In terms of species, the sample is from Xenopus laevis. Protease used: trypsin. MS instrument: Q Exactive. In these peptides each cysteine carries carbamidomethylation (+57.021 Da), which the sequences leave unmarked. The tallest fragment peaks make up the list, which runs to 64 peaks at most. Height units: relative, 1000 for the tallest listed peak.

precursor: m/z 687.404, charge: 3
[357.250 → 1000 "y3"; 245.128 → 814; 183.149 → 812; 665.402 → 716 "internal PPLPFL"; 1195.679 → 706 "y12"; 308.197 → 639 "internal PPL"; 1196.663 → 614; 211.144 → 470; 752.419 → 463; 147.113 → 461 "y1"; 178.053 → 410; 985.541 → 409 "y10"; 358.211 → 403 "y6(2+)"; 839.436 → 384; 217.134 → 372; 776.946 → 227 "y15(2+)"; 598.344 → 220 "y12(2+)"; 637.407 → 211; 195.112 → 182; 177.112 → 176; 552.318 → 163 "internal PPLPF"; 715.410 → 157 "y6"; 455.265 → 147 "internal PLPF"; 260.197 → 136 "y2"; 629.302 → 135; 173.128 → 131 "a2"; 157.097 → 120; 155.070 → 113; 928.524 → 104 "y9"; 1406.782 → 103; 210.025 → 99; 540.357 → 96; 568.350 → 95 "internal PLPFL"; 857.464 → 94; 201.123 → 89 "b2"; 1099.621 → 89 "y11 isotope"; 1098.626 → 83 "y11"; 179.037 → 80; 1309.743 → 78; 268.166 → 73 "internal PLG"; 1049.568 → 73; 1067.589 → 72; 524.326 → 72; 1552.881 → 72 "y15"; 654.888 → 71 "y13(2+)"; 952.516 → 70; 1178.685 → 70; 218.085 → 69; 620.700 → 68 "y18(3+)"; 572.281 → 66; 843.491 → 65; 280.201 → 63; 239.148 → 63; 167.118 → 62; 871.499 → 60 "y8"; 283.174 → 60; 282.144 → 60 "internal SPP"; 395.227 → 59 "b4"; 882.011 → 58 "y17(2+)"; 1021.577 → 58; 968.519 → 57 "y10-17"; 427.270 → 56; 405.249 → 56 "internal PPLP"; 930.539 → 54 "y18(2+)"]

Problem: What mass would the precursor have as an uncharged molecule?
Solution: 2059.190 Da = 3 × (m/z − 1.00728).

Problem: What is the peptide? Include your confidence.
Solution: ISPPLPFLPLGGGVSRDPLK
Chance of being right: 99%